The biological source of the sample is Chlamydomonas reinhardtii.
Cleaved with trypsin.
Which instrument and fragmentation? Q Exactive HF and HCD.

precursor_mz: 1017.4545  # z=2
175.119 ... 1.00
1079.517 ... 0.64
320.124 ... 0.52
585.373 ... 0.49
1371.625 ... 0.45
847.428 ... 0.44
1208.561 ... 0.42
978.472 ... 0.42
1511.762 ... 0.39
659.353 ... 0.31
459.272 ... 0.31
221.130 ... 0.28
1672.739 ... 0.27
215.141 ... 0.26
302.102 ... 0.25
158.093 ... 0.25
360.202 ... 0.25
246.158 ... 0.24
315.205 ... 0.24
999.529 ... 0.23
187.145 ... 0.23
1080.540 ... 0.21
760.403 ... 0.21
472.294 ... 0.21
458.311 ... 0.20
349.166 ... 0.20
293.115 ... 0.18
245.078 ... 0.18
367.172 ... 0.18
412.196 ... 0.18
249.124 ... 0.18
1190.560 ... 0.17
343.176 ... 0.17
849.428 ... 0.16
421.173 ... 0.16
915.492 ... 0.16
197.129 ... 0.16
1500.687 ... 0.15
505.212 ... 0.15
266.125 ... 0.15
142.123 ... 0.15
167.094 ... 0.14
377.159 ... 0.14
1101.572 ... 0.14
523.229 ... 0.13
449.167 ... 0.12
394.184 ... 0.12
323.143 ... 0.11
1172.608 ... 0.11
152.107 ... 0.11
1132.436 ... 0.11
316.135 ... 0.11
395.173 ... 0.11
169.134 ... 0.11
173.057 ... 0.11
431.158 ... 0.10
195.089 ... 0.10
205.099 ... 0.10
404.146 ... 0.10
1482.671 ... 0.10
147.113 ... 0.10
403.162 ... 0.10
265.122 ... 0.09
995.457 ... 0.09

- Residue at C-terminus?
  R = arginine.

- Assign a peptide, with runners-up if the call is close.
  LTFGDEYETMSTAEVNAR (high, 90%)

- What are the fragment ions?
  175.119  y(1)
246.158  y(2)
360.202  y(3)
459.272  y(4)
659.353  y(6)
760.403  y(7)
847.428  y(8)
978.472  y(9)
1079.517  y(10)
1208.561  y(11)
1371.625  y(12)
1500.687  y(13)
1672.739  y(15)
215.141  b(2)
158.093  y(1)-NH3
343.176  y(3)-NH3
1190.560  y(11)-H2O
1482.671  y(13)-H2O
197.129  b(2)-H2O
187.145  a(2)
173.057  internal GD
205.099  internal FG
221.130  internal TF-CO
245.078  internal DE
249.124  internal TF
265.122  internal EY-CO
293.115  internal EY
302.102  internal GDE
320.124  internal FGD
421.173  internal TFGD
449.167  internal FGDE

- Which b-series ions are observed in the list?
  b2.